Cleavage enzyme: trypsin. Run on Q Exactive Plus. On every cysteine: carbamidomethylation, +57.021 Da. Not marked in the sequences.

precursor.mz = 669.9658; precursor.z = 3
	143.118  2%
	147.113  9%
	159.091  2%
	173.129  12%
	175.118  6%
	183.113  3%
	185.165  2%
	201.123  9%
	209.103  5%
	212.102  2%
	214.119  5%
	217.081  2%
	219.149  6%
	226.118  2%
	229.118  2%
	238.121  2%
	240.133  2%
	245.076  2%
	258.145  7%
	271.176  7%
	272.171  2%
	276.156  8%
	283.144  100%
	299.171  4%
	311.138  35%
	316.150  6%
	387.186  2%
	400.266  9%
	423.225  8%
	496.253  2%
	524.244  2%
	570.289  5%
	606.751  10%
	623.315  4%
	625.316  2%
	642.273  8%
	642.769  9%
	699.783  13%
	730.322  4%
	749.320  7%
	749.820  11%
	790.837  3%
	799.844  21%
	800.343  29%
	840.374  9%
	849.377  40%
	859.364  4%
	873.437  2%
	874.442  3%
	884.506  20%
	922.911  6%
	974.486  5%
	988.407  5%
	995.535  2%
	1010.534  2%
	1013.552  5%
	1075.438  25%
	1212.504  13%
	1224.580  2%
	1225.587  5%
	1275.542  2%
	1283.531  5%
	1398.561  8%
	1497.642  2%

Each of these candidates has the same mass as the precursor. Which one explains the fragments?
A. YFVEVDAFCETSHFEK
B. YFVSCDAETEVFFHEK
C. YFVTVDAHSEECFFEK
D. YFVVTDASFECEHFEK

Answer C: YFVTVDAHSEECFFEK. b and y ion matches: 7 for A, 6 for B, 20 for C and 13 for D.

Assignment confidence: 0.99
Ions assigned:
y1 147.11
internal VT-CO 173.13
internal VT-H2O 183.11
internal VT 201.12
internal AH 209.10
internal SE 217.08
y2-H2O 258.15
y2 276.16
a2 283.14
b2 311.14
internal TVD 316.15
internal TVDA 387.19
y3 423.23
y4 570.29
y9 2+ 606.75
y10 2+ 642.27
y10 2+ 13C 642.77
y11 2+ 699.78
y5 730.32
y12 2+ 749.32
y12 2+ 13C 749.82
y13-H2O 2+ 790.84
y13 2+ 799.84
y13 2+ 13C 800.34
y14-H2O 2+ 840.37
y14 2+ 849.38
y6 859.36
y15 2+ 922.91
y7 988.41
y8 1075.44
y9 1212.50
y10 1283.53
y11 1398.56
y12 1497.64